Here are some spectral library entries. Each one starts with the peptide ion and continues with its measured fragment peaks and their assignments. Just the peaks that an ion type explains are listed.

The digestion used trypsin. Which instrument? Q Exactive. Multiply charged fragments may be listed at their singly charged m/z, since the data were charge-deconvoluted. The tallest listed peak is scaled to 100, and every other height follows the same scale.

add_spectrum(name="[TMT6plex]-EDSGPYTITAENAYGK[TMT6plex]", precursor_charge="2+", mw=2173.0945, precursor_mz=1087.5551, productMz=np.array([2174.105,1700.872,1613.841,1578.751,1556.818,1507.714,1393.671,1296.701,1264.627,1246.618,1195.654,1193.591,1175.580,1092.543,1082.570,1074.532,1064.550,981.522,979.459,961.448,951.464,910.485,892.470,878.411,850.416,781.442,764.415,715.347,667.399,618.295,600.284,596.362,590.300,561.273,533.278,474.240,433.298,376.276,359.213,331.218,230.171,136.076]), I=np.array([36,5,3,4,4,6,6,6,4,3,11,10,9,15,27,11,4,16,30,28,11,16,4,25,25,24,4,8,20,34,3,35,7,28,11,83,53,25,28,19,100,3]), annotation=["precursor","y14","y13","b13","y12","b12","b11","y10","b10","b10-H2O","y9","b9","b9-H2O","b8","y8","b8-H2O","y8-H2O","y7","b7","b7-H2O","a7","y6","y6-H2O","b6","a6","y5","y5-NH3","b5","y4","b4","b4-H2O","y3","a4","b3","a3","b2","y2","y1","b1","a1","whole tag","Imm-Y"])
Conf.: 0.99